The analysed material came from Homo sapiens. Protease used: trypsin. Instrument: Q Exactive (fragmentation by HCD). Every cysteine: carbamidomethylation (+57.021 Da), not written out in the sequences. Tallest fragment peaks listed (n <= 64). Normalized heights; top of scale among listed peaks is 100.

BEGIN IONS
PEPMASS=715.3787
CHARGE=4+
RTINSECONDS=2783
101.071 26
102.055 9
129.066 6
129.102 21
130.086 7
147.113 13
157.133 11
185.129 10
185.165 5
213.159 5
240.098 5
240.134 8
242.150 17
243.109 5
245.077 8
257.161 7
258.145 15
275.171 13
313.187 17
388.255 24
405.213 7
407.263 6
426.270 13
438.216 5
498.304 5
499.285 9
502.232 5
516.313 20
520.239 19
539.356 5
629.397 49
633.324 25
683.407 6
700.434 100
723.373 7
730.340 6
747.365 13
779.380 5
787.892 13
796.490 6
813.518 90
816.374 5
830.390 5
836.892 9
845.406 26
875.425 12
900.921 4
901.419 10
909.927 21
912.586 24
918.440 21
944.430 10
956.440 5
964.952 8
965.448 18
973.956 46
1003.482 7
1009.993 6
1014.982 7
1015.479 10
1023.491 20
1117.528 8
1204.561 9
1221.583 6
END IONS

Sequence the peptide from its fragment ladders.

For the precursor at m/z 715.3787 in charge state 4+, the neutral mass is 2857.486 Da.

y series read C-terminus first; origin at water plus a proton (19.018):
y1 147.113: +128.095 = K
y2 275.171: +128.058 = Q
y3 388.255: +113.084 = L/I
y4 516.313: +128.058 = Q
y5 629.397: +113.084 = L/I
y6 700.434: +71.037 = A
y7 813.518: +113.084 = L/I
y8 912.586: +99.068 = V
Gap from the last y ion to MH+: 1945.91 = an open gap

The b-ion series, read from the N-terminus, with a start of 1.007 (one proton):
b2 258.145: +257.138 = a gap (could be E + K, or R + T, in either order)
b3 405.213: +147.068 = F
b4 520.239: +115.026 = D
b5 633.324: +113.085 = L/I
b6 747.365: +114.041 = N
b7 875.425: +128.060 = Q
b8 1003.482: +128.057 = Q
b9 1117.528: +114.046 = N
b10 1204.561: +87.033 = S

b 1204.561 plus y 912.586 differs from the neutral mass plus two protons by 742.35 = an open gap

So far the sequence reads <257.138>FDLNQQNS<742.35>VLALQLQK, with masses in place of the unread parts. Mass does not tell L from I, so L stands for either.

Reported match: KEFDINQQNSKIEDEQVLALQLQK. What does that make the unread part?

257.138: KE, 257.138 by calculation
742.35: KIEDEQ, 742.350 by calculation
The peptide's calculated mass is 2857.482 Da.

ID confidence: almost certain
Fragment ions:
ion	m/z
immonium Q	101.071
immonium E	102.055
y(1)-H2O	129.102
y(1)-NH3	130.086
y(1)	147.113
internal LA-CO	157.133
internal LA	185.129
internal VL-CO	185.165
internal VL	213.159
b(2)-H2O	240.134
internal LQ	242.150
internal NQ	243.109
internal ED	245.077
y(2)-H2O	257.161
b(2)	258.145
y(2)	275.171
internal ALQ	313.187
y(3)	388.255
b(3)	405.213
y(7)²⁺	407.263
internal LALQ	426.270
b(7)²⁺	438.216
y(4)-H2O	498.304
y(4)-NH3	499.285
b(4)-H2O	502.232
y(4)	516.313
b(4)	520.239
y(5)	629.397
b(5)	633.324
y(6)-NH3	683.407
y(6)	700.434
b(12)²⁺	723.373
b(6)-NH3	730.340
b(6)	747.365
b(13)-NH3²⁺	779.380
b(13)²⁺	787.892
y(7)-NH3	796.490
y(7)	813.518
b(14)-NH3²⁺	836.892
b(14)²⁺	845.406
b(7)	875.425
b(15)-H2O²⁺	900.921
b(15)-NH3²⁺	901.419
b(15)²⁺	909.927
y(8)	912.586
b(16)-H2O²⁺	964.952
b(16)-NH3²⁺	965.448
b(16)²⁺	973.956
b(8)	1003.482
b(17)-NH3²⁺	1014.982
b(17)-NH3²⁺ M+1	1015.479
b(17)²⁺	1023.491
b(9)	1117.528
b(10)	1204.561